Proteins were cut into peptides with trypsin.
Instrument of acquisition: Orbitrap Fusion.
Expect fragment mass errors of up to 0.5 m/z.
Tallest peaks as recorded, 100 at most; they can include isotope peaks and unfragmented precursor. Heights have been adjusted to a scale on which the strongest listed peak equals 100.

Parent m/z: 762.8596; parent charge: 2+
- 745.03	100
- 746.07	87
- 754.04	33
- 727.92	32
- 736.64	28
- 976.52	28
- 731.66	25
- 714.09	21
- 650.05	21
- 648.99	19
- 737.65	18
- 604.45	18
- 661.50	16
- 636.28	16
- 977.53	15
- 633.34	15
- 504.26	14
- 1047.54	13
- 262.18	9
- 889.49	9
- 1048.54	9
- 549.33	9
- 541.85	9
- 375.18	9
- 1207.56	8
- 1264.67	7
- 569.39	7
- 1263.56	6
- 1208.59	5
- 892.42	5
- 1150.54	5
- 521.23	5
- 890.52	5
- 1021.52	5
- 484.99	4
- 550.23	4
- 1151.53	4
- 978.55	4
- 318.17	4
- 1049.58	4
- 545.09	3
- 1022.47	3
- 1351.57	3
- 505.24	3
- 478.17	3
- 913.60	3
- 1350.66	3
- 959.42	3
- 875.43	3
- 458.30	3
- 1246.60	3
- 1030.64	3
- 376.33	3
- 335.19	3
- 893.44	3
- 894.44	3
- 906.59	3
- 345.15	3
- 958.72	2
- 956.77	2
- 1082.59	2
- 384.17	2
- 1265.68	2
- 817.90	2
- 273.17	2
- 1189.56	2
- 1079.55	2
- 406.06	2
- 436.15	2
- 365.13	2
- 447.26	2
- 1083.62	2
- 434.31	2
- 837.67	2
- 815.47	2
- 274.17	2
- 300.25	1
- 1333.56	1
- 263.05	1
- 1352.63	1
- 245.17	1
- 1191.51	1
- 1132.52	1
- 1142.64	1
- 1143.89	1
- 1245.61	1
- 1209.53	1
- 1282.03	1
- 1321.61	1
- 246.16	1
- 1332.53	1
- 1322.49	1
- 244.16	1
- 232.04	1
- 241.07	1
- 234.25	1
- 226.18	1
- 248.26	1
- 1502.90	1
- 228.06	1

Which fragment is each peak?
262.18 [y2], 375.18 [y3], 504.26 [y4], 633.34 [y5], 889.49 [y7], 976.52 [y8], 1047.54 [y9], 1207.56 [y10], 604.45 [y10^2+], 318.17 [b3], 478.17 [b4], 549.33 [b5], 636.28 [b6], 892.42 [b8], 1021.52 [b9], 1150.54 [b10], 1263.56 [b11], 1350.66 [b12], 959.42 [y8-NH3], 875.43 [b8-NH3], 1246.60 [b11-NH3], 521.23 [a5], 754.04 [parent-H2O^2+], 376.33 [y3 isotope], 505.24 [y4 isotope], 550.23 [b5 isotope], 890.52 [y7 isotope], 893.44 [b8 isotope], 977.53 [y8 isotope], 1022.47 [b9 isotope], 1048.54 [y9 isotope], 1151.53 [b10 isotope], 1208.59 [y10 isotope]

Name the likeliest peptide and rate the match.
GFLC[Carbamidomethyl]ASQQEELSR 0.99

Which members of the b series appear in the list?
b3, b4, b5, b6, b8, b9, b10, b11 and b12.

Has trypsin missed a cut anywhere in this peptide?
Missed cleavages: none.